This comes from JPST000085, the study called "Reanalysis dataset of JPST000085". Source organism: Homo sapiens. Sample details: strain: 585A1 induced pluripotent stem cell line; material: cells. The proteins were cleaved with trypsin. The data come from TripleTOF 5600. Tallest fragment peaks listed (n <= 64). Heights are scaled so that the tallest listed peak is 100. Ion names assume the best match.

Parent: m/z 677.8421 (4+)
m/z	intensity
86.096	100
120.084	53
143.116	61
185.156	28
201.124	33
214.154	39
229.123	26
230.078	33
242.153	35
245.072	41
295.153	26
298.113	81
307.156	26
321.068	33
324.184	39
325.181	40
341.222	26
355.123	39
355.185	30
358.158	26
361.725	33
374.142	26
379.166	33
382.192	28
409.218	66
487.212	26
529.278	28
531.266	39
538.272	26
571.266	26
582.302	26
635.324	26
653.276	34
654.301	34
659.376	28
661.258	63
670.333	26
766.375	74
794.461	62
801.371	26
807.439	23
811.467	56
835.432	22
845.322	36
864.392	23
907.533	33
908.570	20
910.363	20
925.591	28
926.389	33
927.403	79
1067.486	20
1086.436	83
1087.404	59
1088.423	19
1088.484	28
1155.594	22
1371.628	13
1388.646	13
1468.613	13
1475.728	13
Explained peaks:
| m/z | ion |
|---|---|
| 409.218 | y3 +FDK |
| 653.276 | y5 +DE |
| 766.375 | y6 +I |
| 926.389 | y7 +C(cam) |
| 1086.436 | y8 +C(cam) |
| 242.153 | b2 +QL |
| 341.222 | b3 +V |
| 811.467 | b8 |
| 1468.613 | y12-NH3 |
| 794.461 | b8-NH3 |
| 907.533 | b9-NH3 |
| 214.154 | a2 |
| 86.096 | imm. L/I |
| 120.084 | imm. F |
Interpretation: QLVLQTGALVLSDNGIC(cam)C(cam)IDEFDK [good, 90%]
PTMs: carbamidomethylation on C17 and carbamidomethylation on C18 | Elemental formula: C116H190N30O40S2 | Theoretical neutral mass: 2707.3197 Da | Matched intensity: 32% | Bond coverage: 8 of 23 | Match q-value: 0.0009 | From protein: DNA replication licensing factor MCM4 (MCM4, P33991) | Residues: 555-578 | Order not fixed by the main ion series: Q1-L2, L4-A8, L9-I16, D20-E21, F22-K24